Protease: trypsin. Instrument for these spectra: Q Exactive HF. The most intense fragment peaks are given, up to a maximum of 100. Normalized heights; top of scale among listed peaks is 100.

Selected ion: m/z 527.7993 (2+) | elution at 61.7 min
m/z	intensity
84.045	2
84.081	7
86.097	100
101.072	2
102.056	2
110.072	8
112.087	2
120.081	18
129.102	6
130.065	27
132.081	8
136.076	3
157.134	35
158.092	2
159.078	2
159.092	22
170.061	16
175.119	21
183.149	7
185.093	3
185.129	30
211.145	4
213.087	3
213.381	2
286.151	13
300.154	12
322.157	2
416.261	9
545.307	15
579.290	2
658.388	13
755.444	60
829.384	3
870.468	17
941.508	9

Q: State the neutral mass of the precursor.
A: The expression (m/z − 1.00728) × 2 evaluates to 1053.584 Da.

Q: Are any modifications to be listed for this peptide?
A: No, there is none to report.

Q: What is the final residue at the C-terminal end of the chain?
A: Residue: arginine (R).

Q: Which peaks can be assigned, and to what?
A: 84.045: imm. E-H2O, 86.097: imm. L/I, 101.072: imm. Q, 102.056: imm. E, 112.087: imm. R-NH3, 157.134: a2, 158.092: y1-NH3, 175.119: y1, 183.149: internal-PL-CO, 185.093: internal-DP-CO, 185.129: b2, 211.145: internal-PL, 213.087: internal-DP, 300.154: b3, 416.261: y3, 545.307: y4, 658.388: y5, 755.444: y6, 870.468: y7, 941.508: y8

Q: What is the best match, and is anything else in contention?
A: LADPLEQLR - 0.99